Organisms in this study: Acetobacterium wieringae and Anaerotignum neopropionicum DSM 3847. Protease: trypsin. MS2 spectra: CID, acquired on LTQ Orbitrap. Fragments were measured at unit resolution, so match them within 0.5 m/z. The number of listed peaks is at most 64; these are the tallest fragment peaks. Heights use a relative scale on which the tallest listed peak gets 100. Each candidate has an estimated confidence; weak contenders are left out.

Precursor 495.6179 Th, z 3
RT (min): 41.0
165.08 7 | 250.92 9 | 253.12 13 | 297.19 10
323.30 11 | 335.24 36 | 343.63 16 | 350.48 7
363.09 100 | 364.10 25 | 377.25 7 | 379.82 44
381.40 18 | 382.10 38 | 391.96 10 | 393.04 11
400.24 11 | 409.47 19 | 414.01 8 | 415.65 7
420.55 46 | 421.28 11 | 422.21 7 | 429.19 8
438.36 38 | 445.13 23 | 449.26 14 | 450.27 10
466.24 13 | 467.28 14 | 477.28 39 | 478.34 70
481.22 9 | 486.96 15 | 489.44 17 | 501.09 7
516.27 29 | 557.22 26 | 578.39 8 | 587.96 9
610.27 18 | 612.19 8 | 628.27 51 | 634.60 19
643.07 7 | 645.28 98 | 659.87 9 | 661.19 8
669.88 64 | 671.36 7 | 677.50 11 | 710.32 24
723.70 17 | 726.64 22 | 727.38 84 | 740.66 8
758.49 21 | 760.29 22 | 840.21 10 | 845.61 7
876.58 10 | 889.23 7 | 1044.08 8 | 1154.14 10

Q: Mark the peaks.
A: 445.13 (y4), 516.27 (y5), 645.28 (y6), 323.30 (y6^2+), 758.49 (y7), 379.82 (y7^2+), 429.19 (y8^2+), 557.22 (b5), 628.27 (b6), 727.38 (b7), 420.55 (b8^2+), 634.60 (b12^2+), 669.88 (b13^2+), 677.50 (y13-18^2+), 297.19 (b3-18), 610.27 (b6-18), 710.32 (b7-17)

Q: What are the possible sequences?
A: INSEIAVLEANIAK (near certain, 99%)

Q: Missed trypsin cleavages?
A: None present.

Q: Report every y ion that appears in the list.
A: y4, y5, y6, y7 and y8.